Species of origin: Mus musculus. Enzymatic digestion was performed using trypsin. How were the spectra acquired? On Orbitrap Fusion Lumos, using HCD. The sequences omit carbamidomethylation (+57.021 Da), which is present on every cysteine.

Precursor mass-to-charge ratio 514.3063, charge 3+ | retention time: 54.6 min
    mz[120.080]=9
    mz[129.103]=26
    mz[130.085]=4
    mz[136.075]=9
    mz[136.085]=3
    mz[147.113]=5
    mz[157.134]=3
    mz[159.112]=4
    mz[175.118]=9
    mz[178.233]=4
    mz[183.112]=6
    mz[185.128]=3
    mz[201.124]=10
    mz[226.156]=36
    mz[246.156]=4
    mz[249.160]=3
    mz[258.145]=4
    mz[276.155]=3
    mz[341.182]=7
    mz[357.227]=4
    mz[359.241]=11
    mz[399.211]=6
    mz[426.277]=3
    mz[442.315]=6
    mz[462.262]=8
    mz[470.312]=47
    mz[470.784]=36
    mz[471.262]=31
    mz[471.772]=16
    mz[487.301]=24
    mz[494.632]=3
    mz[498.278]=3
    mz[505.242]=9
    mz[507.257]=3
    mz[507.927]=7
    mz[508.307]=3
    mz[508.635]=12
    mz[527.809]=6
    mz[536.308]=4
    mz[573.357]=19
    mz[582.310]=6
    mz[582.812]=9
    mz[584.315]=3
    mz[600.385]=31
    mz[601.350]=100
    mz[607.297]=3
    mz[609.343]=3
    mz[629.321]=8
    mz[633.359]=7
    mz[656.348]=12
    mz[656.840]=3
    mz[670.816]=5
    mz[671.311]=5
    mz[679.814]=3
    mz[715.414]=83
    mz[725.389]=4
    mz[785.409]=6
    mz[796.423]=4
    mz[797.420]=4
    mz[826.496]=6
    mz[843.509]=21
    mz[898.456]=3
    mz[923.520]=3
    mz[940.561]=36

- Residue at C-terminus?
  Arginine (R).

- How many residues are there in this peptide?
  13 residues.

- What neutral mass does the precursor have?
  1539.897 Da, the result of (m/z minus 1.00728) times 3.

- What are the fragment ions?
  175.118 [y1 +R]; 246.156 [y2 +A]; 359.241 [y3 +L]; 487.301 [y4 +Q]; 600.385 [y5 +I]; 715.414 [y6 +D]; 843.509 [y7 +K]; 940.561 [y8 +P]; 470.784 [y8++]; 536.308 [y9++ +M]; 357.227 [b3 +RVT]; 470.312 [b4 +I]; 601.350 [b5 +M]; 826.496 [b7 +PK]; 471.262 [b8++ +D]; 527.809 [b9++ +I]; 120.080 [b2-NH3++]; 584.315 [b5-NH3]; 923.520 [b8-H2O]; 462.262 [b8-H2O++]; 442.315 [a4]; 573.357 [a5]; 508.307 [precursor-H2O+++]; 508.635 [precursor-NH3+++]; 157.134 [LA-CO internal]; 183.112 [VT-H2O internal]; 185.128 [LA internal]; 201.124 [VT internal]; 226.156 [PK internal]; 341.182 [PKD internal]

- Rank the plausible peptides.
  RVTIMPKDIQLAR
P(correct): 0.99

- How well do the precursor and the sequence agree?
  Taking 514.3046 as the calculated m/z, the error equals +3.3 ppm.

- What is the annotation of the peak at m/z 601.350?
  mz=601.350; ion=b5; description=the first 5 residues (RVTIM), charge 1+